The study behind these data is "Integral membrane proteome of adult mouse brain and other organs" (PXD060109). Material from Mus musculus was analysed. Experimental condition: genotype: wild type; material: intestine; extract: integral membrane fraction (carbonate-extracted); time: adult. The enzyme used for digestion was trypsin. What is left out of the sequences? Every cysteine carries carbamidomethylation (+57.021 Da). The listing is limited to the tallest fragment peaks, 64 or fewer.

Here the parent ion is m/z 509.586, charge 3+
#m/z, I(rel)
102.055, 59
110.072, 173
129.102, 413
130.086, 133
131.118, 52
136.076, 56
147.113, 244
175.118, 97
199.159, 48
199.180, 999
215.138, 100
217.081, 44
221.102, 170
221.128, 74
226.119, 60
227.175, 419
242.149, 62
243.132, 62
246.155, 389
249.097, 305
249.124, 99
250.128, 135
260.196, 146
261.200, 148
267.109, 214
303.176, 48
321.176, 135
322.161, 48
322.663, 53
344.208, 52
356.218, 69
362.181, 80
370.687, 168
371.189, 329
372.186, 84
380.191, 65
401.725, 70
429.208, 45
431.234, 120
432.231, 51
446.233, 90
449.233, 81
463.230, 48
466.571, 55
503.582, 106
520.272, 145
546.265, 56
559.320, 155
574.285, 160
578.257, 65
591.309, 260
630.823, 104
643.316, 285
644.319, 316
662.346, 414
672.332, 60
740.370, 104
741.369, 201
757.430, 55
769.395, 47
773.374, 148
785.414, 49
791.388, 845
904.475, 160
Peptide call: EHLTDEDKLNNAK
Assignment confidence: confident
Chemical formula: C63H103N19O25 | From protein: Plastin-1 (Pls1, Q3V0K9) | Position in protein: 574-586 | Measured neutral mass: 1525.736 Da | Residues whose order the peaks leave open: T4-E6, N10-A12
Peak assignments: {"102.055": "a1", "110.072": "imm(H)", "129.102": "y1-H2O", "130.086": "y1-NH3", "147.113": "y1", "249.097": "b2-H2O", "267.109": "b2", "344.208": "y6 2+", "362.181": "b3-H2O", "380.191": "b3", "401.725": "y7 2+", "429.208": "y4-NH3", "446.233": "y4", "463.230": "b4-H2O", "466.571": "y12 3+", "503.582": "precursor-H2O 3+", "559.320": "y5", "574.285": "y10 2+", "578.257": "b5-H2O", "630.823": "y11 2+", "785.414": "y7-NH3"}